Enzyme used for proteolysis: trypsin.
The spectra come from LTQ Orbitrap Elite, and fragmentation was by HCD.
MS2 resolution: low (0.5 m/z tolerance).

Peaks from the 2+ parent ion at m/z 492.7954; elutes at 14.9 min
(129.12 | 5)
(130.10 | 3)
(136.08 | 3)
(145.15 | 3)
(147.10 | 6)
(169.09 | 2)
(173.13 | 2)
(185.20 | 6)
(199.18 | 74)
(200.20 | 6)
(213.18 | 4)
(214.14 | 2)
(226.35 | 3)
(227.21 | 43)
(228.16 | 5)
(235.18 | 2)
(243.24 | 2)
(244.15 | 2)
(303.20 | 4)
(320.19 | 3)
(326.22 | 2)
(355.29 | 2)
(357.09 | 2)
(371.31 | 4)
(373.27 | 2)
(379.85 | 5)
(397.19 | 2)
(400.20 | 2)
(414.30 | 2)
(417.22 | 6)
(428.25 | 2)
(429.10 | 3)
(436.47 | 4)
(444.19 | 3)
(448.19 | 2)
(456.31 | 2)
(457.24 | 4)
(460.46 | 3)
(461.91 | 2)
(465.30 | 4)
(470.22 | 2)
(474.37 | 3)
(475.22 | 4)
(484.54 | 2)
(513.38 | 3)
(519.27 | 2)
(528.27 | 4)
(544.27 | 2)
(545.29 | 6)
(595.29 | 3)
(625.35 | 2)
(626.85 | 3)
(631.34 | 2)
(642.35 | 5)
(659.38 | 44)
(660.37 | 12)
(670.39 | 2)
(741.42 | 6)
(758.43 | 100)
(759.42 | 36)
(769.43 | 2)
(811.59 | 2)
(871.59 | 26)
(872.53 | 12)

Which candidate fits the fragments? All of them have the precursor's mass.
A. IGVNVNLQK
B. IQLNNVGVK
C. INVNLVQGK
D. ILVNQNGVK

Choose D, ILVNQNGVK. Counting the matched b and y ions gives 3 for A, 5 for B, 5 for C and 11 for D.

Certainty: 0.99
Ions assigned: y1 (147.10), y3 (303.20), y4 (417.22), y5 (545.29), y6 (659.38), y7 (758.43), y8 (871.59), b2 (227.21), b3 (326.22), y1-H2O (129.12), y4-NH3 (400.20), y5-NH3 (528.27), y6-NH3 (642.35), y7-NH3 (741.42), a2 (199.18), y6 isotope (660.37), y7 isotope (759.42), y8 isotope (872.53)